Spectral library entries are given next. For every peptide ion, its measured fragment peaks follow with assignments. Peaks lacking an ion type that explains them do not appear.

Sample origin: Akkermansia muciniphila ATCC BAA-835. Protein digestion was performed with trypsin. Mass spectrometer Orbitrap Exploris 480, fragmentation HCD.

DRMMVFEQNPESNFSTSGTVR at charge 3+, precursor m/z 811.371
120.081 ... 429 <imm(F)>
175.119 ... 484 <y1>
620.339 ... 363 <y6>
633.287 ... 695 <b5>
641.305 ... 417 <y12 2+>
707.368 ... 951 <y7>
780.363 ... 432 <b6>
854.440 ... 448 <y8>
909.397 ... 473 <b7>
968.489 ... 339 <y9>
1037.458 ... 485 <b8>
1055.523 ... 1000 <y10>
1151.499 ... 757 <b9>
1281.611 ... 532 <y12>
Match confidence: 99%